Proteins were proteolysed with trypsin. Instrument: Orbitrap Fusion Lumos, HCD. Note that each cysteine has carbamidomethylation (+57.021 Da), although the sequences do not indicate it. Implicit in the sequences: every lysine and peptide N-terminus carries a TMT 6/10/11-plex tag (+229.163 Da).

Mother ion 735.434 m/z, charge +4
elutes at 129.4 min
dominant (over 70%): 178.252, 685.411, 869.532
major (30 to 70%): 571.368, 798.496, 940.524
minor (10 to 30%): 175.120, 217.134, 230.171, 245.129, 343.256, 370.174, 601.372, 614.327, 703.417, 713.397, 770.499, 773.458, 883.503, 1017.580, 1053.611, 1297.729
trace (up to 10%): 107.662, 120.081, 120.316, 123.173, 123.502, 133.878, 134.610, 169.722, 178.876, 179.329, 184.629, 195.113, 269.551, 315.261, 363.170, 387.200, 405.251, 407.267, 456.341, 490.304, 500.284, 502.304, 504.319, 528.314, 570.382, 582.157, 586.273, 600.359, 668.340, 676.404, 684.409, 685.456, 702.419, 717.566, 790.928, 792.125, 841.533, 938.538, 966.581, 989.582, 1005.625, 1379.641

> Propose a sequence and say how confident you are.
ILDNIAPPPPLVTAPFIGGIVNLPDR
Estimated confidence: confident, 99%
Alternative assignments: none close

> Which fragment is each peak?
120.081 imm(F), 175.120 y1, 195.113 int(PP), 217.134 int(PF-CO), 230.171 whole tag, 245.129 int(PF), 315.261 a1, 343.256 b1, 370.174 y3-NH3, 387.200 y3, 405.251 int(PPPL), 407.267 int(PPLV), 456.341 b2, 500.284 y4, 502.304 int(PPPPL), 504.319 int(PPPLV), 571.368 b3, 601.372 int(PPPPLV), 614.327 y5, 685.411 b4, 713.397 y6, 770.499 a5, 798.496 b5, 841.533 a6, 869.532 b6, 883.503 y8, 938.538 y18 2+, 940.524 y9, 966.581 b7, 1053.611 y10, 1297.729 y12

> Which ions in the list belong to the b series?
b1, b2, b3, b4, b5, b6 and b7.

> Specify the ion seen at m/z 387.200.
m/z 387.200 is labelled y3, which refers to the last 3 residues (PDR), charge 1+.